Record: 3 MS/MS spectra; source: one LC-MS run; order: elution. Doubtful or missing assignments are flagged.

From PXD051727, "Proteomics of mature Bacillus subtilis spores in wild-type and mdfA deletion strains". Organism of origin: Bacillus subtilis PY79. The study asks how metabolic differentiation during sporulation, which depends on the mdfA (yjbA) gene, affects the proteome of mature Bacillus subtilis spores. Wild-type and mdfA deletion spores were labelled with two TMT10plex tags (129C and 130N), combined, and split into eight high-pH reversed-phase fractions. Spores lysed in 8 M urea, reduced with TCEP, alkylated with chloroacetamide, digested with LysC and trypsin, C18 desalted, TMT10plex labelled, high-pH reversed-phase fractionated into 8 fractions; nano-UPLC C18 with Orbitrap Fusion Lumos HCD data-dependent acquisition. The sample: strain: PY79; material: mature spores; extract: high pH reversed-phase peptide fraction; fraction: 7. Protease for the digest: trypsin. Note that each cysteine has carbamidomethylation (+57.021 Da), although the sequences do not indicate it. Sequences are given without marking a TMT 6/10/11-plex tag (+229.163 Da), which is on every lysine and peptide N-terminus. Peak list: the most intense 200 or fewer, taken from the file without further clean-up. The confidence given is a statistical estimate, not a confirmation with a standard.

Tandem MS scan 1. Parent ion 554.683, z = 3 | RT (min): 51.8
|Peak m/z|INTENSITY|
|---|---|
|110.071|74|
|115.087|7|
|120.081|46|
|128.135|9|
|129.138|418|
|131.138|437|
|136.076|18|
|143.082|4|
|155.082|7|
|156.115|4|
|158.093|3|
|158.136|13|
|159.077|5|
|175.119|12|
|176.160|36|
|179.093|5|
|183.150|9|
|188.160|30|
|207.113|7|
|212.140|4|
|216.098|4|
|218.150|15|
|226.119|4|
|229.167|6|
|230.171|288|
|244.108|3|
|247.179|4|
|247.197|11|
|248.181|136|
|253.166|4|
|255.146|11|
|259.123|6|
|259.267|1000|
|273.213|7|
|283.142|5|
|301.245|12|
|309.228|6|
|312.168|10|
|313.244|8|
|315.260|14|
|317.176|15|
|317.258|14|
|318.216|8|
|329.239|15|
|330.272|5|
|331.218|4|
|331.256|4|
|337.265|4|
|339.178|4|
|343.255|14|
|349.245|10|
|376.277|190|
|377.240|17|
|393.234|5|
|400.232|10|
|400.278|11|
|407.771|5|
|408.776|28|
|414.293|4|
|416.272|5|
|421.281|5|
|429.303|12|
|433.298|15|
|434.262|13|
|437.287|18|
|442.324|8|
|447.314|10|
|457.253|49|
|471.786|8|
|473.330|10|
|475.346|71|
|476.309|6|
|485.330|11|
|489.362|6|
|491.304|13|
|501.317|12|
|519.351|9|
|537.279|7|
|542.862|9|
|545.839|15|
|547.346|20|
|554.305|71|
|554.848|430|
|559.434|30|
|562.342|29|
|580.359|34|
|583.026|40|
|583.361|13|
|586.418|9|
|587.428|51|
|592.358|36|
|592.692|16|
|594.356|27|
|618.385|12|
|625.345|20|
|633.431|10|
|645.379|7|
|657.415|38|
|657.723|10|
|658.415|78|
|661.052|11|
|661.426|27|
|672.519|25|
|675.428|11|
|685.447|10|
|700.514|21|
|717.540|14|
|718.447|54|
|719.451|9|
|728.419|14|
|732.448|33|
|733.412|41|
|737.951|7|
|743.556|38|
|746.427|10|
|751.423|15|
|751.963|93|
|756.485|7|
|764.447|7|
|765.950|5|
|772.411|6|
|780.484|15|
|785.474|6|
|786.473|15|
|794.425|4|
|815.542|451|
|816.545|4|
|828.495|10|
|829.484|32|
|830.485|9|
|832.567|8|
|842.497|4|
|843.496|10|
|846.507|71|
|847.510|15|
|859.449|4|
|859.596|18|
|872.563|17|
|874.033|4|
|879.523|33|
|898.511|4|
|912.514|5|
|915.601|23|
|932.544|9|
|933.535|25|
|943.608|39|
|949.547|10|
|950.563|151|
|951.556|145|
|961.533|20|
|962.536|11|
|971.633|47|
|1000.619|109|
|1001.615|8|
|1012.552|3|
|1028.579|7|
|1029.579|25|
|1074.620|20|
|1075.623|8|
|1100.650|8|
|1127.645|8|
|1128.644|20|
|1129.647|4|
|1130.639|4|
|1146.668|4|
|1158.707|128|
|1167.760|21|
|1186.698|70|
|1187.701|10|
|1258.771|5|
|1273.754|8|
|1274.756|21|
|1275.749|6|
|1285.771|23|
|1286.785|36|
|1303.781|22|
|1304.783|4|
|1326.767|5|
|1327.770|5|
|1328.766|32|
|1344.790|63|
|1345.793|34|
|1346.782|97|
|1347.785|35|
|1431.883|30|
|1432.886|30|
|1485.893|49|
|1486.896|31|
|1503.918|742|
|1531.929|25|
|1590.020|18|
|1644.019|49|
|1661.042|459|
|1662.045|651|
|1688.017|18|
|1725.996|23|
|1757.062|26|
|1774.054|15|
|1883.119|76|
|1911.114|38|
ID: KLDQGWVK as its M+1 isotope (high, 99%)
Monoisotopic mass: 1660.0281 Da
Backbone bonds with an ion: 7 of 7
Fragment annotation: reporter at 128.135, reporter at 129.138, reporter at 131.138, tag ion at 230.171, y3(2+) at 331.218, y1 at 376.277, y2 at 475.346, a1 at 559.434, b1 at 587.428, y3 at 661.426, a2 at 672.519, b2 at 700.514, y4 at 718.447, y4 isotope at 719.451, b3 at 815.542, b3 isotope at 816.545, y5-NH3 at 829.484, y5-NH3 isotope at 830.485, y5 at 846.507, y5 isotope at 847.510, a4 at 915.601, b4 at 943.608, y6 at 961.533, y6 isotope at 962.536, b5 at 1000.619, b5 isotope at 1001.615, y7 at 1074.620, y7 isotope at 1075.623, a6 at 1158.707, b6 at 1186.698, b6 isotope at 1187.701, b7 at 1285.771, b7 isotope at 1286.785, precursor at 1661.042, precursor isotope at 1662.045

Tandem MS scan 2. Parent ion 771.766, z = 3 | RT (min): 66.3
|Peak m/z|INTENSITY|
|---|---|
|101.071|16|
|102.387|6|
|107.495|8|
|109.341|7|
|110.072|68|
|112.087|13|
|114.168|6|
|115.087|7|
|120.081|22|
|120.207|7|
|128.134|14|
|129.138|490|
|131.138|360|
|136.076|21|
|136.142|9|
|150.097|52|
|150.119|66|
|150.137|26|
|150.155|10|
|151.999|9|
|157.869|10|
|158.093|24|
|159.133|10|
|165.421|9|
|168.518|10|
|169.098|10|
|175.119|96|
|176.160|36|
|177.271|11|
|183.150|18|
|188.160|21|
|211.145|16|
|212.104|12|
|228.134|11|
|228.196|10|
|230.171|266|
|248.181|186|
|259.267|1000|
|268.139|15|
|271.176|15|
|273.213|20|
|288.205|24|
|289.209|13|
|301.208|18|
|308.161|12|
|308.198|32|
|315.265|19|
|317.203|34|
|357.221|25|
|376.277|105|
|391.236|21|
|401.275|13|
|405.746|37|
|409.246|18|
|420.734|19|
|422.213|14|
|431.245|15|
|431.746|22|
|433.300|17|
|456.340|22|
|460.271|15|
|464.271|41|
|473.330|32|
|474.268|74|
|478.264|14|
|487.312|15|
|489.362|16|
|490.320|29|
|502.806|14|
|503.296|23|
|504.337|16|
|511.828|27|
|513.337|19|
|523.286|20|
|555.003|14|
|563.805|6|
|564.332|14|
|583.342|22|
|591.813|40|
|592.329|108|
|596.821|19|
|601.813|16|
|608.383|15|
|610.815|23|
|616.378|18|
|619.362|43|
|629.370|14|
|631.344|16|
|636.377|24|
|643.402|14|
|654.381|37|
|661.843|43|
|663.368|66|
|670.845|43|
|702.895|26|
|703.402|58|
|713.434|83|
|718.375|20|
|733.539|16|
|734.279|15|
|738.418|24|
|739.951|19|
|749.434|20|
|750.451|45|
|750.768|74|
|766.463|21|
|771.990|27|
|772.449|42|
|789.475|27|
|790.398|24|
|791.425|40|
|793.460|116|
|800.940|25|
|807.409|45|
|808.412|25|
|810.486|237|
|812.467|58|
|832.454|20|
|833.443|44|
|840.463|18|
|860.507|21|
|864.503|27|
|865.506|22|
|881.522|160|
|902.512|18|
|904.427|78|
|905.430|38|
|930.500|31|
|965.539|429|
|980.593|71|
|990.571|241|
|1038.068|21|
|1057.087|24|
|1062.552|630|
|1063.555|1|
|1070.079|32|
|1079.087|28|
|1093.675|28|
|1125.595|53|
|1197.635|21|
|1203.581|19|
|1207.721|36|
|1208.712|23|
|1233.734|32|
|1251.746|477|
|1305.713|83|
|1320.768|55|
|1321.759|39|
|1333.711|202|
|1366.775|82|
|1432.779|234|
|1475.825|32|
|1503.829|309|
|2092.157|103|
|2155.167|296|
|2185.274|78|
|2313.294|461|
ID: LISCHLGN(+0.98)GASIAAVEGGK (medium, 70%)
Fragment annotation: Imm-H at 110.072, reporter at 128.134, reporter at 129.138, reporter at 131.138, tag ion at 230.171, y1 at 376.277, b5(2+) at 420.734, y2 at 433.300, b2 at 456.340, y3 at 490.320, b9(2+) at 591.813, y4 at 619.362, b11-H2O(2+) at 661.843, b11(2+) at 670.845, b4 at 703.402, y6 at 789.475, a5 at 812.467, b5 at 840.463, y7 at 860.507, b8 at 1125.595

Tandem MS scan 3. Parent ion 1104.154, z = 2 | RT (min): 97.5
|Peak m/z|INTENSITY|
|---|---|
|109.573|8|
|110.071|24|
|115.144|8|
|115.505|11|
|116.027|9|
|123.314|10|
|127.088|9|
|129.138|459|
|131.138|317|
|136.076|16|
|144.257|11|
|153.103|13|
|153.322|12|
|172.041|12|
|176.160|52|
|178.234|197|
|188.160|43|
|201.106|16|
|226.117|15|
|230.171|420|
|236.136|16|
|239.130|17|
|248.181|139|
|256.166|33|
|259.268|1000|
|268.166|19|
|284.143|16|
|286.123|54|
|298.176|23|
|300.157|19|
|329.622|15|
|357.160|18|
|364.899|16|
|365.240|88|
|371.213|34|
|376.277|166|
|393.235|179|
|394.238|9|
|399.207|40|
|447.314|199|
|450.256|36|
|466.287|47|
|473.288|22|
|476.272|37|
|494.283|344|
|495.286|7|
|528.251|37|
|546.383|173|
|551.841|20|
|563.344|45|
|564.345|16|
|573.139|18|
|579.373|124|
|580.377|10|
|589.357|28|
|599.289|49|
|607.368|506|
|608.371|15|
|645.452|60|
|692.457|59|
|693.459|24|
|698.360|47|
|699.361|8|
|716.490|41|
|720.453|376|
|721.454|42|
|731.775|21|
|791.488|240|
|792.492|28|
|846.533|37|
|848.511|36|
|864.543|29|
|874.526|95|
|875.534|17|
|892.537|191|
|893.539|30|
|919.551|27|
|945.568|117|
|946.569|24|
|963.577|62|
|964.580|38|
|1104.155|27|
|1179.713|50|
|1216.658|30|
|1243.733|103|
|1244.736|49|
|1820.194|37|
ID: YTLIATAPMGIEAVVAK as its M+1 isotope (high, 99%)
Monoisotopic mass: 2205.2849 Da
Backbone bonds with an ion: 12 of 16
Fragment annotation: reporter at 129.138, reporter at 131.138, Imm-Y at 136.076, tag ion at 230.171, int. PMG at 286.123, int. GIE at 300.157, int. APMG at 357.160, a1 at 365.240, y1 at 376.277, b1 at 393.235, b1 isotope at 394.238, int. PMGI at 399.207, y2 at 447.314, a2 at 466.287, b2-H2O at 476.272, b2 at 494.283, b2 isotope at 495.286, int. PMGIE at 528.251, y3 at 546.383, a3 at 579.373, a3 isotope at 580.377, b3-H2O at 589.357, int. PMGIEA at 599.289, b3 at 607.368, b3 isotope at 608.371, y4 at 645.452, a4 at 692.457, a4 isotope at 693.459, y5 at 716.490, b4 at 720.453, b4 isotope at 721.454, b5 at 791.488, b5 isotope at 792.492, y15-NH3(2+) at 848.511, a6 at 864.543, b6-H2O at 874.526, b6-H2O isotope at 875.534, b6 at 892.537, b6 isotope at 893.539, b7-H2O at 945.568, b7-H2O isotope at 946.569, b7 at 963.577, b7 isotope at 964.580, y10 at 1243.733, y10 isotope at 1244.736